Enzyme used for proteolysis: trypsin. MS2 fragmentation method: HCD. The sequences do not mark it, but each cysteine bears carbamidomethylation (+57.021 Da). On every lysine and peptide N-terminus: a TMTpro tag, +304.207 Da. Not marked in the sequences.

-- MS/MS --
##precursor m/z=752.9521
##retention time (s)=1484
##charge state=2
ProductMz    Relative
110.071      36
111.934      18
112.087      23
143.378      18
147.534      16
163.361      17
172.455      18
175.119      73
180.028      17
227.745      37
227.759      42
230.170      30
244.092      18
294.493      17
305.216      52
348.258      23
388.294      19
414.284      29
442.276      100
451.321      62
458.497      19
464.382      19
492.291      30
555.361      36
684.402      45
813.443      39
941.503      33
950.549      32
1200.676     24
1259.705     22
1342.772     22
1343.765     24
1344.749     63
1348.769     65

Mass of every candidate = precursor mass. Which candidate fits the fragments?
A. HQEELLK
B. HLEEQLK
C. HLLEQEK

B (HLEEQLK).

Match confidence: fairly confident, 95%
Labelled peaks:
451.321	y1
950.549	y5
442.276	b1
555.361	b2
684.402	b3
813.443	b4
941.503	b5
414.284	a1
110.071	imm H
305.216	intact tag